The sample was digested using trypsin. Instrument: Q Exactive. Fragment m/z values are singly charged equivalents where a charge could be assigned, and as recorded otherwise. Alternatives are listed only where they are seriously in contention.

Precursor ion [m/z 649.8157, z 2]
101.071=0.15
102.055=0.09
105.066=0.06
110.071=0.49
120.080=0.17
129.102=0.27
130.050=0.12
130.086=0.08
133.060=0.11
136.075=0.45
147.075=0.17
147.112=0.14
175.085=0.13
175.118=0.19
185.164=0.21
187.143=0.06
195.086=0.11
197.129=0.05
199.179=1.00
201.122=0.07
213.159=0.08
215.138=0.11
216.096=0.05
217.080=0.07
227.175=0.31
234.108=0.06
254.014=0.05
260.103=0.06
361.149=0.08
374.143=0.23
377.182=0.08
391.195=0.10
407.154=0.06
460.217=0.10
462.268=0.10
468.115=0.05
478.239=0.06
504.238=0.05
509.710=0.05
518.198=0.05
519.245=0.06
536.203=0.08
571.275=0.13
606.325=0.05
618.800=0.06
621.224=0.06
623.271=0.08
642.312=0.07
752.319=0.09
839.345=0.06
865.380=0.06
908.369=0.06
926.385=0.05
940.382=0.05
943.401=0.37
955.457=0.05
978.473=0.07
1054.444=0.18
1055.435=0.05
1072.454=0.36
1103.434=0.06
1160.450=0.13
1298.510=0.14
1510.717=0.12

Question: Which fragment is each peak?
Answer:
- y1 +Q, 147.075
- y2 +S, 234.108
- y5 +HLS, 571.275
- y6 +A, 642.312
- y9 +GED, 943.401
- y10 +E, 1072.454
- b2 +LL, 227.175
- b8, 865.380
- b9 +L, 978.473
- y1-NH3, 130.050
- y2-H2O, 216.096
- y2-NH3, 217.080
- y9-NH3, 926.385
- y10-H2O, 1054.444
- y10-NH3, 1055.435
- a2, 199.179
- internal-LS, 201.122
- immonium Q, 101.071
- immonium E, 102.055
- immonium H, 110.071

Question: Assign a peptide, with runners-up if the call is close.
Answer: LLEGEDAHLSSQ
Certainty: high

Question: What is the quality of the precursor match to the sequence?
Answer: The mass error is +1.4 ppm, as the calculated m/z is 649.8148.

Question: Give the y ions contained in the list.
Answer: y1, y2, y5, y6, y9 and y10.

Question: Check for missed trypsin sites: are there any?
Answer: None were missed.